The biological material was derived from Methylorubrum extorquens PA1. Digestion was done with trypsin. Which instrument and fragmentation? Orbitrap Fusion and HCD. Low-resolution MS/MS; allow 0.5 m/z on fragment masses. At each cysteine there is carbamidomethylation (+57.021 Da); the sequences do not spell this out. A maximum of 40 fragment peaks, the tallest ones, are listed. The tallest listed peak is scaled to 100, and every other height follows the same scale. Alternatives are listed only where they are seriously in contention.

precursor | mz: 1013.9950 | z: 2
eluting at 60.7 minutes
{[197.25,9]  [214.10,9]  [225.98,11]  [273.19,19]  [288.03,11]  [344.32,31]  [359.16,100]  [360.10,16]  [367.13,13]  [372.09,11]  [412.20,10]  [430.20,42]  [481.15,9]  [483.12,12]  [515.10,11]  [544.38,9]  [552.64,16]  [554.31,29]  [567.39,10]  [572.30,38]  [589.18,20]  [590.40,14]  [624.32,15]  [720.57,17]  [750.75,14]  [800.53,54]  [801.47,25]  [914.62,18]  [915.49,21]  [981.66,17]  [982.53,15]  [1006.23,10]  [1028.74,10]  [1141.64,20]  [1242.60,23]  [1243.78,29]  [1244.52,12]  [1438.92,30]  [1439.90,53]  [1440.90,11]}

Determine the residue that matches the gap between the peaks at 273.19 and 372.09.
Peak-to-peak difference 98.90; matches valine (V), residue mass 99.07.

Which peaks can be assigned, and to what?
  359.16 y3
  800.53 y7
  430.20 y4
  572.30 b6-17
  344.32 a4
  1438.92 y13
  801.47 y7+i
  1242.60 y11
  1141.64 y10
  589.18 b6
  273.19 b3
  914.62 y8
  981.66 b10-18
  360.10 y3+i
  515.10 y9^2
  372.09 b4
  412.20 b5-17
  1028.74 y9

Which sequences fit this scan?
1. ASNVGCPVTLNNPLCAPSR [99%]

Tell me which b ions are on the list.
b3, b4 and b6.

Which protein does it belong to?
Septum site-determining protein MinD (minD, A0A1S1P9K6), residues 218 to 236.